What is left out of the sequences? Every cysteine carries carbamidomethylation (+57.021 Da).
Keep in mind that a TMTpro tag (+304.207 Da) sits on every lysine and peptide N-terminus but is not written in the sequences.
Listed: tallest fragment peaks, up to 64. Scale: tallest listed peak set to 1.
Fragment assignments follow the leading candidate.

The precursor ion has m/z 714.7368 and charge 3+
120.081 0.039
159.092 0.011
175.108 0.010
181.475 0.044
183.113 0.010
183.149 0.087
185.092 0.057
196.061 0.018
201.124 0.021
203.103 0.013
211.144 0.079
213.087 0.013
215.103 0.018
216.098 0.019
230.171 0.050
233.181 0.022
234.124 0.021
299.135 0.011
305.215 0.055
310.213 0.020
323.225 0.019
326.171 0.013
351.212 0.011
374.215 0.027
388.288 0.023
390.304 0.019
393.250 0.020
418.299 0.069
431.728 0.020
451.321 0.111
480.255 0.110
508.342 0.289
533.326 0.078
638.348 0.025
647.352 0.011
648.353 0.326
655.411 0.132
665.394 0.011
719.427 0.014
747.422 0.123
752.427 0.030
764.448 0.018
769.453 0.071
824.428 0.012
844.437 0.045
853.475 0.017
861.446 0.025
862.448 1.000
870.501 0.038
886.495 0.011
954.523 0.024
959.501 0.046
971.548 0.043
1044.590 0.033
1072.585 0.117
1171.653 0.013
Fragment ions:
- y1 +K, 451.321
- y2 +G, 508.342
- y3 +F, 655.411
- y4 +N, 769.453
- y5 +T, 870.501
- y6 +T, 971.548
- b1 +L, 418.299
- b2 +D, 533.326
- b3 +D, 648.353
- b4 +V, 747.422
- b5 +D, 862.448
- b6 +P, 959.501
- b7 +L, 1072.585
- b8 +V, 1171.653
- y4-NH3, 752.427
- y5-NH3, 853.475
- y6-NH3, 954.523
- b5-H2O, 844.437
- a1, 390.304
- a4, 719.427
- a7, 1044.590
- TT-CO internal, 175.108
- VT-H2O internal, 183.113
- PL-CO internal, 183.149
- DP-CO internal, 185.092
- VT internal, 201.124
- TT internal, 203.103
- PL internal, 211.144
- DP internal, 213.087
- DV internal, 215.103
- TN internal, 216.098
- PLV internal, 310.213
- DPL internal, 326.171
- imm F, 120.081
- whole tag, 305.215
Suggested sequence: LDDVDPLVTTNFGK 99%
Mods: only the fixed ones; Share of listed intensity explained: 86%; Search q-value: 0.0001; From protein: Neuroligin-1 (Nlgn1, Q99K10); Precursor neutral mass: 2141.189 Da; Order not shown by the fragments: none

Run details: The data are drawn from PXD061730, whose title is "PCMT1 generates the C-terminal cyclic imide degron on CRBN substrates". Species listed for the study: Homo sapiens and Mus musculus. Sample conditions: run type: fraction series; material: hippocampus; tmt channels: wild type and Crbn knockout mice (4 each); fraction: 7. Digestion enzyme: trypsin. Spectra from Orbitrap Eclipse, fragmentation method HCD.